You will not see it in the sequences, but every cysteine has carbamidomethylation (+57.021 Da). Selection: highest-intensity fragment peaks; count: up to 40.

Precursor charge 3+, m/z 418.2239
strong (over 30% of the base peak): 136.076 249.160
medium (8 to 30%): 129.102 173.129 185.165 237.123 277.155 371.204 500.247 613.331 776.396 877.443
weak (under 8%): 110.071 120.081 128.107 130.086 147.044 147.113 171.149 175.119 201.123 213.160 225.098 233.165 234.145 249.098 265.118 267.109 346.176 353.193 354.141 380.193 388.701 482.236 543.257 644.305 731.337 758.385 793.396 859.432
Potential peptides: {"YLVTYLEHSK": "99%"}
Modified residues: none
Elemental formula: C59H89N13O17
Calculated monoisotopic mass: 1251.6499 Da
Precursor mass error: -0.1 ppm
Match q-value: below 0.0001
Assigned peaks:
- 110.071: immonium H
- 129.102: y1-18
- 130.086: y1-17
- 136.076: immonium Y
- 147.113: y1
- 173.129: int(VT-28)
- 185.165: int(LV-28)
- 201.123: int(VT)
- 213.160: int(LV)
- 225.098: int(HS)
- 234.145: y2
- 237.123: int(TY-28)
- 249.098: int(EH-18)
- 249.160: a2
- 265.118: int(TY)
- 267.109: int(EH)
- 277.155: b2
- 353.193: y3-18
- 354.141: int(EHS)
- 371.204: y3
- 380.193: int(LEH)
- 388.701: y6^2+
- 482.236: y4-18
- 500.247: y4
- 543.257: int(YLEH)
- 613.331: y5
- 758.385: y6-18
- 776.396: y6
- 859.432: y7-18
- 877.443: y7

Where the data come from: Organisms in this study: Sulfurospirillum multivorans and Sulfurospirillum cavolei NBRC 109482. Sample conditions: material: cells; extract: crude extract, short SDS gel cleanup. The protease used was trypsin. MS instrument: Orbitrap Fusion | fragmentation: HCD.